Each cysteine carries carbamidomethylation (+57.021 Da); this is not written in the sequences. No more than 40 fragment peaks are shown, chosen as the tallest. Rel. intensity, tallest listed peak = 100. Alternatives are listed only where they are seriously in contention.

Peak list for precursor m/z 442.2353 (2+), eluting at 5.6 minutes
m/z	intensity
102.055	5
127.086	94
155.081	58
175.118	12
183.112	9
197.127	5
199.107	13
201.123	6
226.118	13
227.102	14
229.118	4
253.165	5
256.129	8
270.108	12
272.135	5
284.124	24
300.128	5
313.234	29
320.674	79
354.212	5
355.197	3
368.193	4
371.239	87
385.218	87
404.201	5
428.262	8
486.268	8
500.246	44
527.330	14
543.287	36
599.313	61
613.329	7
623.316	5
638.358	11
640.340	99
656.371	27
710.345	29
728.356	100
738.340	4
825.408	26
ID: GSVPGDPVR
Estimated confidence: very strong, 99%
Mods: none; Chemical formula: C37H62N12O13; Monoisotopic mass: 882.4559 Da; Intensity explained: 33%; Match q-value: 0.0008; Observed mass: 882.456 Da
Fragment annotation:
m/z 175.118: y1
m/z 226.118: b3-H2O
m/z 270.108: int PGD
m/z 320.674: y6^2
m/z 354.212: y3-NH3
m/z 371.239: y3
m/z 486.268: y4
m/z 543.287: y5
m/z 623.316: y6-NH3
m/z 640.340: y6

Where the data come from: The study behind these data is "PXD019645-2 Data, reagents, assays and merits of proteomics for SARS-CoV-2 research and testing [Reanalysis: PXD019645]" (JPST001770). The proteins underwent trypsin digestion. The data come from Orbitrap Fusion Lumos.